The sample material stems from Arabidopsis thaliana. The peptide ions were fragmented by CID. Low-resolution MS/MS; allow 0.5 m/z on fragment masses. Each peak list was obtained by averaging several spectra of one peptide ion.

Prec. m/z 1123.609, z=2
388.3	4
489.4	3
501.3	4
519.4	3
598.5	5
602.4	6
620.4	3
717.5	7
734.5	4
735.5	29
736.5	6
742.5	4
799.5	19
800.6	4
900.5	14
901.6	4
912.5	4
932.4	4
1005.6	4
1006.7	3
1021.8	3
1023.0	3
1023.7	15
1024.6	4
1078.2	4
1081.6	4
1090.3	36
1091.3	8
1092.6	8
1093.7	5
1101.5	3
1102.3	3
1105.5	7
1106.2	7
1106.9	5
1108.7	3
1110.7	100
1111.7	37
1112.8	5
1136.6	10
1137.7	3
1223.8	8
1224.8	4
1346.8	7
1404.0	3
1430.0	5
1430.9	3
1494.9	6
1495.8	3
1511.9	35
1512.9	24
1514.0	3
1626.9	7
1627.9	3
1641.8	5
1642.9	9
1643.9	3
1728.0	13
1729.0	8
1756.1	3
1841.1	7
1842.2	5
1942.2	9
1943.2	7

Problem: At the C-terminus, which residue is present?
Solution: R = arginine.

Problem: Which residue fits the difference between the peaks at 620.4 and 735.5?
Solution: They sit 115.1 apart, and that matches aspartate (D) (residue mass 115.0).

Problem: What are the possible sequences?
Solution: (+304.21)-TITDC(+57.02)QIPLTGPNSIVGR, firm

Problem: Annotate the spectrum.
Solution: y7 at 742.5; y8 at 799.5; y9 at 900.5; y11 at 1110.7; y12 at 1223.8; y14 at 1511.9; y15 at 1626.9; y16 at 1728.0; y17 at 1841.1; b2 at 519.4; b3 at 620.4; b4 at 735.5; b6 at 1023.7; b7 at 1136.6; b9 at 1346.8; y11-H2O at 1092.6; y14-NH3 at 1494.9; b2-H2O at 501.3; b3-H2O at 602.4; b4-H2O at 717.5; b6-H2O at 1005.6; a7 at 1108.7; b4 isotope at 736.5; y8 isotope at 800.6; y9 isotope at 901.6; b6 isotope at 1024.6; y11 isotope at 1111.7; b7 isotope at 1137.7; y12 isotope at 1224.8; y14-NH3 isotope at 1495.8; y14 isotope at 1512.9; y15 isotope at 1627.9; y16 isotope at 1729.0; y17 isotope at 1842.2

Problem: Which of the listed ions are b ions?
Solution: b2, b3, b4, b6, b7 and b9.

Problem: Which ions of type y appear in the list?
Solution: y7, y8, y9, y11, y12, y14, y15, y16 and y17.